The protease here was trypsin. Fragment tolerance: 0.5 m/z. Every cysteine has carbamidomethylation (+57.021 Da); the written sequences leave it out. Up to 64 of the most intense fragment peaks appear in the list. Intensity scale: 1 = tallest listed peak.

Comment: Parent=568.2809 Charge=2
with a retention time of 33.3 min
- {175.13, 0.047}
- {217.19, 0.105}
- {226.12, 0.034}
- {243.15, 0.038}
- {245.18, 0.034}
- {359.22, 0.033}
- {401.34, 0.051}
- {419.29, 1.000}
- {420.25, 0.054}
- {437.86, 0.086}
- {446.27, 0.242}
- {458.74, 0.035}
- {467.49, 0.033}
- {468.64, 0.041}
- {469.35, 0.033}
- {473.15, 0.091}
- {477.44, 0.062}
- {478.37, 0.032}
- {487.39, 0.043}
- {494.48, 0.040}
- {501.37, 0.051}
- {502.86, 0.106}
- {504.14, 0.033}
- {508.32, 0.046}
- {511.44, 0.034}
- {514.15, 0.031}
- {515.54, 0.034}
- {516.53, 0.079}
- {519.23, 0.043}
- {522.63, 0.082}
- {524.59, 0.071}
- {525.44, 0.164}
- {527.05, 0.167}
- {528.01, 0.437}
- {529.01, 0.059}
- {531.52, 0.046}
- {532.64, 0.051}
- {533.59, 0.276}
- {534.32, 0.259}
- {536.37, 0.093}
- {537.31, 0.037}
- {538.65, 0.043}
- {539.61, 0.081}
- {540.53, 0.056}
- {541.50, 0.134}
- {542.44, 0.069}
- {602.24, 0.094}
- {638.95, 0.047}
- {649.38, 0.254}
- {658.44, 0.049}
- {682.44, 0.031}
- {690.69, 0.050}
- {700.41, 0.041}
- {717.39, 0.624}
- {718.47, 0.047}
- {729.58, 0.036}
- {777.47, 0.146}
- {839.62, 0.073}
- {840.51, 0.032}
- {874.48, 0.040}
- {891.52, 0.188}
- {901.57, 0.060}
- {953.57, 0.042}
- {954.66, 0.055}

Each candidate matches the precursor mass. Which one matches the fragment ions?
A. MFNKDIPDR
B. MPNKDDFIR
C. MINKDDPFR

The answer is MINKDDPFR, option C. Matched fragment ions of the b and y series: 2 for A, 2 for B and 13 for C.

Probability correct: 0.99
Identified fragments: y1 at 175.13, a2 at 217.19, b2 at 245.18, b3 at 359.22, y3-18 at 401.34, y3 at 419.29, y3 isotope at 420.25, y7^2 at 446.27, b4-18 at 469.35, b4 at 487.39, y8^2 at 502.86, y4 at 534.32, b5 at 602.24, y5 at 649.38, b6-17 at 700.41, b6 at 717.39, b6 isotope at 718.47, y6 at 777.47, y7-17 at 874.48, y7 at 891.52